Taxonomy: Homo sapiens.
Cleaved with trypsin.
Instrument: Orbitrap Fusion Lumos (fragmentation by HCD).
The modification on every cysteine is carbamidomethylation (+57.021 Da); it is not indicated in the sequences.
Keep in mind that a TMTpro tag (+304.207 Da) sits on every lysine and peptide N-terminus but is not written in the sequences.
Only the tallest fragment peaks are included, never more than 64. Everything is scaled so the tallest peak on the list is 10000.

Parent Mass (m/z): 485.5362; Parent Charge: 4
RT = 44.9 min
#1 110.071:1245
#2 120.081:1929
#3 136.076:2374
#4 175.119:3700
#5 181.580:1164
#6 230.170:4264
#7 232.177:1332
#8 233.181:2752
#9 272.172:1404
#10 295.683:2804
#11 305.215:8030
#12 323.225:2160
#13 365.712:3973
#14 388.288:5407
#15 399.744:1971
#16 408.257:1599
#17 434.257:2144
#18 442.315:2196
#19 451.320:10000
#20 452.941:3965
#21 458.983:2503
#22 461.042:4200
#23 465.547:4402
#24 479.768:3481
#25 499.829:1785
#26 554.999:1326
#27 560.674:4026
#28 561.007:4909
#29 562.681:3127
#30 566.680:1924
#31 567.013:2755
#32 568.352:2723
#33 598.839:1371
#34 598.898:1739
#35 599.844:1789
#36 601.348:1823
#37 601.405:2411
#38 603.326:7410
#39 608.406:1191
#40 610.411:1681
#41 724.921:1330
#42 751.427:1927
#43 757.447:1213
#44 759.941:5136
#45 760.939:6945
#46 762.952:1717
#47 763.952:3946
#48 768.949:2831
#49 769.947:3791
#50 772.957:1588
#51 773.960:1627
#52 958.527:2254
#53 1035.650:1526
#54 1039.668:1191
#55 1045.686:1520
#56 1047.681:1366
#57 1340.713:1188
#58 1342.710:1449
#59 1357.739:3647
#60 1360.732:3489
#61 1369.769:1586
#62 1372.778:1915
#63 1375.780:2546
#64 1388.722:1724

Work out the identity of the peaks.
| m/z | ion |
|---|---|
| 451.320 | y1 |
| 305.215 | cleaved tag |
| 461.042 | parent-98(4+) |
| 365.712 | b4-98(2+) |
| 479.768 | b6-98(2+) |
| 295.683 | b2(2+) |
| 958.527 | b6-98 |
| 442.315 | y2(2+) |
| 434.257 | b1 |
| 499.829 | y3(2+) |

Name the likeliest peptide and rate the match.
ERAS(ph)LDKK
Conf.: near certain, 99%

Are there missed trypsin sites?
Cleavage did not occur after R2 and K7; the total is 2.